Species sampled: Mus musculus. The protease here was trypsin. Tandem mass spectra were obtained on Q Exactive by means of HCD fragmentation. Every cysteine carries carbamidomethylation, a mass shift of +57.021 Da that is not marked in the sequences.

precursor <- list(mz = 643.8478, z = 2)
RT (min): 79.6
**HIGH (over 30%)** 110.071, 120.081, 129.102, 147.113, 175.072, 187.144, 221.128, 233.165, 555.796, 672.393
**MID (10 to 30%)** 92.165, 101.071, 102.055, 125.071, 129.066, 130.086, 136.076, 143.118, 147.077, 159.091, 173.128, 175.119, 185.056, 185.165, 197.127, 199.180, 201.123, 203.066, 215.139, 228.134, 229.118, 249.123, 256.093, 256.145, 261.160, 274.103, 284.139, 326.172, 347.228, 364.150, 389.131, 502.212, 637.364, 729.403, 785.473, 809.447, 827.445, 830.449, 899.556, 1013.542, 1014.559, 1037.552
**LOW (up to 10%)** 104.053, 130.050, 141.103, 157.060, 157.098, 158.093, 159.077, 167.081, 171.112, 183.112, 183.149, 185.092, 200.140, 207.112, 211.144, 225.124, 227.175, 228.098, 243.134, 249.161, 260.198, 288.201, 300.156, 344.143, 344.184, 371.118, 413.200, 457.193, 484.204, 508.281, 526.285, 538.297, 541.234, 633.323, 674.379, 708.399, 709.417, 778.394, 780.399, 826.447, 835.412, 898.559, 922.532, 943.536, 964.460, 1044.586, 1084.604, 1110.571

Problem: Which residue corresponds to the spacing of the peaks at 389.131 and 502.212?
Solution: Here the gap is 113.081, a match for leucine or isoleucine (L/I) with its residue mass of 113.084.

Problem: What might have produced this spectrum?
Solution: DSADLLPLDSLK 0.99

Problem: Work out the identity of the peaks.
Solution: y1-H2O at 129.102; y1-NH3 at 130.086; y1 at 147.113; a2 at 175.072; b2-H2O at 185.056; b2 at 203.066; b3-H2O at 256.093; y2 at 260.198; b3 at 274.103; internal-ADL at 300.156; internal-PLD at 326.172; y3 at 347.228; b4-H2O at 371.118; b4 at 389.131; internal-PLDS at 413.200; b5-H2O at 484.204; b5 at 502.212; internal-PLDSL at 526.285; y6 at 672.393; y7 at 785.473; y8 at 898.559
Likely also present: ELTITWAPLSR, charge 2, m/z 643.86; its peaks: y1 at 175.119; b2 at 243.134; b3 at 344.184; y6 at 729.403; y7 at 830.449; y8 at 943.536; y9 at 1044.586